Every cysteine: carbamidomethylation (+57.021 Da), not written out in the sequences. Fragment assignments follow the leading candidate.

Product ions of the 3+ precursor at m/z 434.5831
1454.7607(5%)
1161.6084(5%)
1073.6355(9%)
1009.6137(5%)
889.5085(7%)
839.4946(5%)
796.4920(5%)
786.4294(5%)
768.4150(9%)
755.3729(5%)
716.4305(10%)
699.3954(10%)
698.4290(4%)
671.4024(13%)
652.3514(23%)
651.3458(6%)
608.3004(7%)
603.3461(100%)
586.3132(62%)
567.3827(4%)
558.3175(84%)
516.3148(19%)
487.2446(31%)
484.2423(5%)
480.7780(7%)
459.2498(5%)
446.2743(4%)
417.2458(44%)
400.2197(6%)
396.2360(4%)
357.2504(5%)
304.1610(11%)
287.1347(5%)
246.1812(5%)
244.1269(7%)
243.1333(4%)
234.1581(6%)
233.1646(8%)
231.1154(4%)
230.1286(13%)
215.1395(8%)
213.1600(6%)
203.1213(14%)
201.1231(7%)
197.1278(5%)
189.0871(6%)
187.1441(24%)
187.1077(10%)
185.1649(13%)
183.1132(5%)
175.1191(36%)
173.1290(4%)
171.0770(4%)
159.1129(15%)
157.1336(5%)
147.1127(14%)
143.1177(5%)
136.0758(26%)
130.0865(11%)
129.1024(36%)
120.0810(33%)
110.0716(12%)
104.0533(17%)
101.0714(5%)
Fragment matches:
159.1129 internal-SV-CO
173.1290 internal-LS-CO
175.1191 y1
183.1132 internal-LS-H2O
185.1649 internal-VL-CO
187.1077 internal-SV
201.1231 internal-LS
213.1600 internal-VL
215.1395 internal-IE-CO
243.1333 internal-IE
244.1269 b4^2
287.1347 y2-NH3
304.1610 y2
400.2197 y3-NH3
417.2458 y3
459.2498 a4
487.2446 b4
516.3148 y4
558.3175 a5
586.3132 b5
603.3461 y5
671.4024 a6
699.3954 b6
716.4305 y6
768.4150 b7-H2O
786.4294 b7
First choice: IRGCVLSVIER (near certain)
Mods: only the fixed ones
Precursor error: -0.8 ppm
Protein match: PCI domain-containing protein (NEMVEDRAFT_v1g20376, A7S347)
Location: 386-396
Precursor neutral mass: 1300.727 Da
Residues the ladder does not order: I1-C4

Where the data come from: organism=Nematostella vectensis. The peptides result from digestion with trypsin. Instrument = Q Exactive. These are deconvoluted peaks, so an ion of higher charge, the precursor included, can appear at its 1+ m/z.